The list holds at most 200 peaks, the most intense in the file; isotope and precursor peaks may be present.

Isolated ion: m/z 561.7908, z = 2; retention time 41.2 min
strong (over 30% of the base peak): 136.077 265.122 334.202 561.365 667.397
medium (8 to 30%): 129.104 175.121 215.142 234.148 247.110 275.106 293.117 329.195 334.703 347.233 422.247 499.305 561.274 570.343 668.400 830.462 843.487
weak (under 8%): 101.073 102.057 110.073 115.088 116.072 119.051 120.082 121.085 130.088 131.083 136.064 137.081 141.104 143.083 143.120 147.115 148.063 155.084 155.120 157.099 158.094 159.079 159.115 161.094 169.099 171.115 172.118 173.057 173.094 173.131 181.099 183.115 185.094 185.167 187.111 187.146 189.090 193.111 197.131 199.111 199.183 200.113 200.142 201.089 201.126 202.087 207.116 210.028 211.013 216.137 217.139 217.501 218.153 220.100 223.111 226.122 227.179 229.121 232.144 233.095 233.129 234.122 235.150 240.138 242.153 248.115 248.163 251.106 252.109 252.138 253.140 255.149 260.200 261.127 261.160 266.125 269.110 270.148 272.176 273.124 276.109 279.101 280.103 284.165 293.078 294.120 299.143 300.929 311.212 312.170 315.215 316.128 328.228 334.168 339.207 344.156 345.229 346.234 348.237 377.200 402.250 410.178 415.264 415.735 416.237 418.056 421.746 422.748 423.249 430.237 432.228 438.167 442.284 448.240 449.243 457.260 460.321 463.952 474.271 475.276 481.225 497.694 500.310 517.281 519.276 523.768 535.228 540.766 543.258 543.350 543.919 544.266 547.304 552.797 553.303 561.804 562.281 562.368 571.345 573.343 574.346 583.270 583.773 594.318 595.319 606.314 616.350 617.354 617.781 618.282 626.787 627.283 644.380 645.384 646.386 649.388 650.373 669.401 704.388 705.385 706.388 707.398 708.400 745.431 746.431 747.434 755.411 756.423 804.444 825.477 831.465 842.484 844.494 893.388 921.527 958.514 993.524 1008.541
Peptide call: EYYPAGLGPR (0.99)
Modifications: none | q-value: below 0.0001 | Order taken from the database: none
Peak labels: 175.121 y(1) +R; 272.176 y(2) +P; 329.195 y(3) +G; 442.284 y(4) +L; 499.305 y(5) +G; 570.343 y(6) +A; 667.397 y(7) +P; 334.202 y(7)++; 830.462 y(8) +Y; 415.735 y(8)++; 993.524 y(9) +Y; 293.117 b(2) +EY; 158.094 y(1)-NH3; 255.149 y(2)-NH3; 312.170 y(3)-NH3; 650.373 y(7)-NH3; 275.106 b(2)-H2O; 438.167 b(3)-H2O; 535.228 b(4)-H2O; 102.057 a(1); 265.122 a(2); 141.104 int. PA-CO; 143.120 int. GL-CO; 155.084 int. GP; 169.099 int. PA; 171.115 int. GL; 226.122 int. PAG; 233.129 int. YP-CO; 242.153 int. AGL; 261.127 int. YP; 339.207 int. PAGL; 136.077 immonium Y; 137.081 immonium Y iso1; 172.118 int. GL iso1; 266.125 a(2) iso1; 276.109 b(2)-H2O iso1; 294.120 b(2) iso1; 334.703 y(7)++ iso1; 416.237 y(8)++ iso1; 500.310 y(5) iso1; 571.345 y(6) iso1; 668.400 y(7) iso1; 669.401 y(7) iso2; 831.465 y(8) iso1
Probably mixed in: YDPTAVELGR (2+), giving 232.144 y(2); 279.101 b(2); 345.229 y(3); 474.271 y(4); 573.343 y(5); 644.380 y(6); 745.431 y(7); 842.484 y(8)

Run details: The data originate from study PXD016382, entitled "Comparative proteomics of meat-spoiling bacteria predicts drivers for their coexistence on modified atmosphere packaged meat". The sample: material: bacterial cells; medium: meat simulation medium; time: exponential growth phase. The enzyme used for digestion was trypsin. Setup: Q Exactive HF-X, HCD.